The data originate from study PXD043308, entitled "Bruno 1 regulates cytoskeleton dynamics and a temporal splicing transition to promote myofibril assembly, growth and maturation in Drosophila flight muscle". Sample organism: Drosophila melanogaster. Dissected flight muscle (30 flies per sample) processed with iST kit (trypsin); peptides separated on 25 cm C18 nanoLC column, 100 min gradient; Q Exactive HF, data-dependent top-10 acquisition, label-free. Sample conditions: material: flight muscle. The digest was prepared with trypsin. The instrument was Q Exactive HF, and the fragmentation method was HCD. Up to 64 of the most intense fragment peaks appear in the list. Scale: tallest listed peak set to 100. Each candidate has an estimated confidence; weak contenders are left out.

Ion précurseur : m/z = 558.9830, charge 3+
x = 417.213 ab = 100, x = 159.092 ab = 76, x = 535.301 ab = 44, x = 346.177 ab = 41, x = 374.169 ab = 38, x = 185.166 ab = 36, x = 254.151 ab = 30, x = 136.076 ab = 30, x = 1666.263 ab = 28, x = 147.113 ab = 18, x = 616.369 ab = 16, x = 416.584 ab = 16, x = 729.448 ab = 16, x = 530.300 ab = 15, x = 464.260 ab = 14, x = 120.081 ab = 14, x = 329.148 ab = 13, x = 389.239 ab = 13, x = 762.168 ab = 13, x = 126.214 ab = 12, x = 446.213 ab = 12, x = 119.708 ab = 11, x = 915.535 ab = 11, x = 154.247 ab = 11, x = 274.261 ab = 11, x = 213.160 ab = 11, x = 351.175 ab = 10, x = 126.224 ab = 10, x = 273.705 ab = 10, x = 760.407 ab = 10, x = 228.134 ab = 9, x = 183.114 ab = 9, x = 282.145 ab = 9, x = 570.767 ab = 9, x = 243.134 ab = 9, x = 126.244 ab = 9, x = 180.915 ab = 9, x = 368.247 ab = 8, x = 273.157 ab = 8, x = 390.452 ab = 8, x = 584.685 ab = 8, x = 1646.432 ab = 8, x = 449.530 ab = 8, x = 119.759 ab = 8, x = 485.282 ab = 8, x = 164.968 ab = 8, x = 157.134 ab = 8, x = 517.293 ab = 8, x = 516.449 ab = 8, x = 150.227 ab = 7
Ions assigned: [(147.11, "y1"), (159.09, "imm W"), (351.18, "b3"), (389.24, "y3"), (464.26, "b4"), (517.29, "y4"), (530.30, "b9(2+)"), (535.30, "b5"), (616.37, "y5"), (729.45, "y6"), (760.41, "b7"), (915.54, "y7")]
Peptide candidates:
1. NVHLAPQWLVQLEK (99%)
Elemental formula: C78H123N21O20
Share of listed intensity explained: 29%
Bond coverage: 9 of 13
Source protein: Dynein heavy chain, cytoplasmic (Dhc64C, P37276)
Residues: 4082-4095
Protein's organism: Drosophila melanogaster
Measured neutral mass: 1673.927 Da
Residues the ladder does not order: N1-H3, P6-Q7, L12-E13